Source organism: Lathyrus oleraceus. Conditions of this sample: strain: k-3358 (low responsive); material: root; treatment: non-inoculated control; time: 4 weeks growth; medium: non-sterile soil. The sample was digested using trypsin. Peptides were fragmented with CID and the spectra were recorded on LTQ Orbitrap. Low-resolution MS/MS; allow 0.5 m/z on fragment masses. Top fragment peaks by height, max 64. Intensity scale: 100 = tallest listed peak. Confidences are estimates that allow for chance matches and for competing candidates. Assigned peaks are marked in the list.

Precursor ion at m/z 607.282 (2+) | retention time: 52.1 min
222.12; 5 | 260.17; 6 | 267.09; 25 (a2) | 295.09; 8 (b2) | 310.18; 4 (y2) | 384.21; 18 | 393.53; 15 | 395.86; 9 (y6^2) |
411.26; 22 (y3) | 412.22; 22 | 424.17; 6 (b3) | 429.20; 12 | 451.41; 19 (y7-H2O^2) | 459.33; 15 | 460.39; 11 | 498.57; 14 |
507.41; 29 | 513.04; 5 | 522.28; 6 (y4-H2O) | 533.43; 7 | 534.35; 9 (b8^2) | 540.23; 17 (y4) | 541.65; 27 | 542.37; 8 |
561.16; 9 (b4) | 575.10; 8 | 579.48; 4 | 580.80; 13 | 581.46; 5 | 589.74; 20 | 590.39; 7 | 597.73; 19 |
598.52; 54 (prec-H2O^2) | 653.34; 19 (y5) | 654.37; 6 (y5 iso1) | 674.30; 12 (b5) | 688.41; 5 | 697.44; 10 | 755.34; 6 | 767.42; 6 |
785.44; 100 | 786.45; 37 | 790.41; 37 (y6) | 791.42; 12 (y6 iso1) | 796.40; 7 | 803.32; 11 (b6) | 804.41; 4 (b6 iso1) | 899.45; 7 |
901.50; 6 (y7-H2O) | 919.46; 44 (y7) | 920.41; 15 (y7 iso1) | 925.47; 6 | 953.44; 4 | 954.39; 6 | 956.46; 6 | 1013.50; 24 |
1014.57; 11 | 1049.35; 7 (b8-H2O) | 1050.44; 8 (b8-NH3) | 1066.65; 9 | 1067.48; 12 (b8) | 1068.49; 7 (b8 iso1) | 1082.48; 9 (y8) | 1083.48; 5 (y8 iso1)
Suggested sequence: MYEHIETYK
Match confidence: 0.99
Mods: none; Chemical formula: C55H80N12O17S; Calculated mass: 1212.5485 Da; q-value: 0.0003; Observed mass: 1212.549 Da; Order taken from the database: none